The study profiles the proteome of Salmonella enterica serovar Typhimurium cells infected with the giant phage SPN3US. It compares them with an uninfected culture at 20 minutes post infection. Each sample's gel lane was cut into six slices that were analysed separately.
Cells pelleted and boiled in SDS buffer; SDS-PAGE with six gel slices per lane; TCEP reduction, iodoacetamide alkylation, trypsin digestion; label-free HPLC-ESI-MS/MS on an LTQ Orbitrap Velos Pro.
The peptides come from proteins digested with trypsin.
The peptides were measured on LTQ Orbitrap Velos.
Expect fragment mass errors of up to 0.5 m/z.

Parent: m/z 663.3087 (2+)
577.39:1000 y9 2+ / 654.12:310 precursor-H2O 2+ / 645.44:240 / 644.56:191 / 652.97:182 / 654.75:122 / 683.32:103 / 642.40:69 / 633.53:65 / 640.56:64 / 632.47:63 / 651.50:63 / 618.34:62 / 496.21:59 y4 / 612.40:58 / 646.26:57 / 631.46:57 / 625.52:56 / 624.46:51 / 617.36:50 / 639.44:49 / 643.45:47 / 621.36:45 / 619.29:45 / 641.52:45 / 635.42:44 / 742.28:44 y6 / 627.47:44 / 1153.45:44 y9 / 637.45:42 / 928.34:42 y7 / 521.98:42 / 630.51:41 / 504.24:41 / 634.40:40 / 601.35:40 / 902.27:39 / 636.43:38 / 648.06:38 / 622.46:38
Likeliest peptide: ATPQWFVSM(ox)DK
Assignment confidence: 0.95
Also possible: -
Formula: C60H88N14O18S | Matched intensity: 40% | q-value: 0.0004 | Neutral mass: 1324.603 Da | Residues the ladder does not order: A1-T2, P3-Q4, F6-V7, S8-K11